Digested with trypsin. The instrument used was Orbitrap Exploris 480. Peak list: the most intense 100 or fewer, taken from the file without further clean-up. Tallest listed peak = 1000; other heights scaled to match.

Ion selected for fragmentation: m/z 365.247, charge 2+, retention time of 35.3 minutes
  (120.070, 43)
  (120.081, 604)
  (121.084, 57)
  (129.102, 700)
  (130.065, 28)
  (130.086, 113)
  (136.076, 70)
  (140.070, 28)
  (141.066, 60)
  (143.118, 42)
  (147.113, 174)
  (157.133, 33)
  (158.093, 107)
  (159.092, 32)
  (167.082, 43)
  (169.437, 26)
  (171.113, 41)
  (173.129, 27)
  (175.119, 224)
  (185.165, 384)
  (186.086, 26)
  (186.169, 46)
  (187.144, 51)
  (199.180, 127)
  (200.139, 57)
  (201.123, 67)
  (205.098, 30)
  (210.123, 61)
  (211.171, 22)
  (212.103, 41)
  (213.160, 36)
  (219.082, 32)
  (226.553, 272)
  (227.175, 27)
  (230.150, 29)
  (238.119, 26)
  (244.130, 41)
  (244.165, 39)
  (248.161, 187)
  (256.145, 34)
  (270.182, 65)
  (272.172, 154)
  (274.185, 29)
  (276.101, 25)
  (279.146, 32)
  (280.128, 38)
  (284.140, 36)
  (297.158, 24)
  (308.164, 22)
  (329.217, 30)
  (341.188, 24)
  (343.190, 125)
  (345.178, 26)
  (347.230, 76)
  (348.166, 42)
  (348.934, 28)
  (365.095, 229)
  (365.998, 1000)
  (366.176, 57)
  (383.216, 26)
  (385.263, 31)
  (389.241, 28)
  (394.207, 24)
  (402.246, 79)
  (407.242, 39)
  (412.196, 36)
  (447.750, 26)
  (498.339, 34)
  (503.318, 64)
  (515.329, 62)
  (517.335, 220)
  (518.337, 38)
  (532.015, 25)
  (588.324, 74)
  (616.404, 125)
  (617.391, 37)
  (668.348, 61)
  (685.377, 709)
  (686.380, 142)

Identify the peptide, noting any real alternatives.
1) LVGIVTK (secure, 99%)

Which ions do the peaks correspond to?
129.102 -> y1-H2O | 130.086 -> y1-NH3 | 147.113 -> y1 | 185.165 -> a2 | 186.169 -> a2 isotope | 213.160 -> b2 | 230.150 -> y2-H2O | 248.161 -> y2 | 270.182 -> b3 | 329.217 -> y3-H2O | 347.230 -> y3 | 517.335 -> y5 | 518.337 -> y5 isotope | 616.404 -> y6